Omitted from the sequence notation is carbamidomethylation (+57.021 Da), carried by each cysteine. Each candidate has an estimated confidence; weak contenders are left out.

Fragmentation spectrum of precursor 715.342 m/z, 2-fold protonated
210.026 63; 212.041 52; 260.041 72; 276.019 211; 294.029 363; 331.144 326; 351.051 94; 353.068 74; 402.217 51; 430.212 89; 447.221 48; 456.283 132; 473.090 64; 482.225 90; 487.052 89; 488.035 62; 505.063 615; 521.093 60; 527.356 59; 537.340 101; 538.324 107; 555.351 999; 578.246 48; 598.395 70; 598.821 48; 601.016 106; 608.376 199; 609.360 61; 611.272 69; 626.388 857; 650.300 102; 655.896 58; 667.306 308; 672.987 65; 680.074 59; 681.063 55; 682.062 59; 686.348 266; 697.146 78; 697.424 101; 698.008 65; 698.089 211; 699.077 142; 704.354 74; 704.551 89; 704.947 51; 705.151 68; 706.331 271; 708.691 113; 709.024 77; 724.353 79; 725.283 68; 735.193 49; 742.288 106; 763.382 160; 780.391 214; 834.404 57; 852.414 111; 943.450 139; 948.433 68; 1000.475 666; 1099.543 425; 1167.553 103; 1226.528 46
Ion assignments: 331.144 = b_3, 402.217 = a_4, 430.212 = b_4, 447.221 = y_4, 650.300 = b_6, 667.306 = y_6, 763.382 = b_7, 780.391 = y_7, 943.450 = y_8, 1000.475 = y_9, 1099.543 = y_10
Plausible peptides: {"CGIVGYIGYDNAK": "99%"}
Chemical formula: C63H96N16O20S
Matched intensity: 26%
Protein: Glutamine--fructose-6-phosphate aminotransferase [isomerizing] (glmS, P64227)
Species: Staphylococcus aureus
Neutral mass: 1428.669 Da

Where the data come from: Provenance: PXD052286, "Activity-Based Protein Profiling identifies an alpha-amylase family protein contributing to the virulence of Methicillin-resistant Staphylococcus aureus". The origin of the sample is Staphylococcus aureus. Activity-based protein profiling was used to find active retaining glycosidases in methicillin-resistant Staphylococcus aureus as possible drug targets. Live USA300 JE2 cells were labelled with a cocktail of three biotinylated glycosidase probes or with DMSO vehicle, in three biological replicates, and the probe-bound proteins were enriched on streptavidin and identified by LC-MS/MS. Candidate enzymes were then tested by CRISPRi silencing for growth, biofilm formation and virulence. Conditions of this sample: strain: USA300 JE2; material: cells; medium: tryptic soy agar with 100 mM MgCl2; time: 24 h growth; extract: streptavidin enrichment of probe-labelled proteins. The peptides come from proteins digested with trypsin. These are CID spectra acquired on LTQ Orbitrap.